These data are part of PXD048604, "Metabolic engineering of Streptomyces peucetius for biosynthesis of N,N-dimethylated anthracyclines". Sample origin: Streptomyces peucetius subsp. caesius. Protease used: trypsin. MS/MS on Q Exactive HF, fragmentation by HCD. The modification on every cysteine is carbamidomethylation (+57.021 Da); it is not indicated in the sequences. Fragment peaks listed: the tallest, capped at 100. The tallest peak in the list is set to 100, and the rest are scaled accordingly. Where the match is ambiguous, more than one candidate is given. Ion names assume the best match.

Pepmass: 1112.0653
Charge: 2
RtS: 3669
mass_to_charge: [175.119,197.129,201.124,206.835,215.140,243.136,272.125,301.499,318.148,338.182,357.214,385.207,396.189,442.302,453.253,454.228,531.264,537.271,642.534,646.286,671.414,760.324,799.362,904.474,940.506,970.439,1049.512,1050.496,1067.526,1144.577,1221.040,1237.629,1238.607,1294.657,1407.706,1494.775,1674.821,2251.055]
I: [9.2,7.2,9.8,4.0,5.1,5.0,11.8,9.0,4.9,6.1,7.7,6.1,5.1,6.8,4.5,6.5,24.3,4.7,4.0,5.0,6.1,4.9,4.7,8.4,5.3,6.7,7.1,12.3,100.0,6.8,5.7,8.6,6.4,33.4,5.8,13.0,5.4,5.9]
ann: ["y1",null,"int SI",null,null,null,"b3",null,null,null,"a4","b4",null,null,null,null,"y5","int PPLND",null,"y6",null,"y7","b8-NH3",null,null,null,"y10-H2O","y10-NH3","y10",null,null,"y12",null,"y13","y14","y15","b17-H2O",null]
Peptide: GVDIVNMSIGGLPPLNDGNNAR (99%)
Mods: none; Formula: C93H155N29O32S; Monoisotopic mass: 2222.1114 Da; Precursor error: +2.1 ppm; Intensity explained: 70%; Backbone bonds with an ion: 11 of 21; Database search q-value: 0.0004; Order taken from the database: G1-D3, V5-M7, G11-L12, P13-L15, G18-A21